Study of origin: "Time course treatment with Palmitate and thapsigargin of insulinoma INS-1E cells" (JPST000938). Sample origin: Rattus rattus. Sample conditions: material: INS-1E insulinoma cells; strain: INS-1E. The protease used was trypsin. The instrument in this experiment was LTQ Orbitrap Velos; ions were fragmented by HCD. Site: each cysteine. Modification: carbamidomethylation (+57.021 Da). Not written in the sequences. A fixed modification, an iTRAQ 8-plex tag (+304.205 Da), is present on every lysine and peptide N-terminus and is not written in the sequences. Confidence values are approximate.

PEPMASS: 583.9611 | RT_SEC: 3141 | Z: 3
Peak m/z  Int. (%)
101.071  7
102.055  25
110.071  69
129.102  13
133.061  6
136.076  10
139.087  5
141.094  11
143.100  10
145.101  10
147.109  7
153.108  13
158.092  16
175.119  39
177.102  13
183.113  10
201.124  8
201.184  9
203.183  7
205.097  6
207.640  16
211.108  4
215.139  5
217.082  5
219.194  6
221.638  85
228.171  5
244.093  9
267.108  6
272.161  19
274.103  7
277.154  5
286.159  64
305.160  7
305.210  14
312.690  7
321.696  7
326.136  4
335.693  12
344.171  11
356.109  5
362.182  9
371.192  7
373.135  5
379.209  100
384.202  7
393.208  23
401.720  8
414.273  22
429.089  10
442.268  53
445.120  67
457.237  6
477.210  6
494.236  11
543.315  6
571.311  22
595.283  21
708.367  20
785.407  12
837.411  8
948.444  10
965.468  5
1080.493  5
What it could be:
  HEVDQELTDGFR - 0.99
Molecular formula: C68[13C]7H116N21[15N]O26
Source protein: Torsin-1A-interacting protein 1 (Tor1aip1, Q5PQX1)
Residues: 459-470
Observed mass: 1748.861 Da
Annotation: {"175.119": "y1", "379.209": "y3", "494.236": "y4", "595.283": "y5", "708.367": "y6", "837.411": "y7", "965.468": "y8", "1080.493": "y9", "442.268": "b1", "221.638": "b1²⁺", "571.311": "b2", "286.159": "b2²⁺", "335.693": "b3²⁺", "785.407": "b4", "393.208": "b4²⁺", "457.237": "b5²⁺", "158.092": "y1-NH3", "305.160": "y2-NH3", "362.182": "y3-NH3", "477.210": "y4-NH3", "948.444": "y8-NH3", "277.154": "b2-H2O²⁺", "384.202": "b4-H2O²⁺", "414.273": "a1", "543.315": "a2", "177.102": "internal GF-CO", "205.097": "internal GF", "215.139": "internal LT", "217.082": "internal TD", "244.093": "internal DQ", "274.103": "internal TDG", "371.192": "internal QEL", "373.135": "internal DQE", "101.071": "Imm-Q", "102.055": "Imm-E", "110.071": "Imm-H", "305.210": "cleaved tag"}